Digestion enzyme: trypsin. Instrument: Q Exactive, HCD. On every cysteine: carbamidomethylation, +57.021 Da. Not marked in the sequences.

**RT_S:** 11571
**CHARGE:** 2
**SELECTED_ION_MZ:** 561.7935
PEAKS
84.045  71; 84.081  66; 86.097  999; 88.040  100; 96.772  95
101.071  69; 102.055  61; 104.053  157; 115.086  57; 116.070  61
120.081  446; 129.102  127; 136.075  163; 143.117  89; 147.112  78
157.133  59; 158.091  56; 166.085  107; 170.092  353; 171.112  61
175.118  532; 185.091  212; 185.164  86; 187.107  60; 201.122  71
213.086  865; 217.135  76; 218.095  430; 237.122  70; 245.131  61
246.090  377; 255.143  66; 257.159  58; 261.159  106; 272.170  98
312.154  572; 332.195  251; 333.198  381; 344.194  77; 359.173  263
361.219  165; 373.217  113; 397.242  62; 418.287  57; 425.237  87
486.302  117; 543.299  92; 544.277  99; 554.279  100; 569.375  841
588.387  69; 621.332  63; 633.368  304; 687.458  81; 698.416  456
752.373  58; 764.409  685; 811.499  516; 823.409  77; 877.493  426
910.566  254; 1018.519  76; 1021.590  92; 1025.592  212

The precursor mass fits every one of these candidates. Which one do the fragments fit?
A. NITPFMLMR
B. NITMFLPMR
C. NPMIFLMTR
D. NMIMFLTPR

Pick D, NMIMFLTPR.

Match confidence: very high, 99%
Explained peaks: 86.097: imm L/I | 104.053: imm M | 120.081: imm F | 158.091: y1-NH3 | 175.118: y1 | 218.095: a2 | 246.090: b2 | 255.143: y2-NH3 | 272.170: y2 | 359.173: b3 | 373.217: y3 | 486.302: y4 | 633.368: y5 | 764.409: y6 | 877.493: y7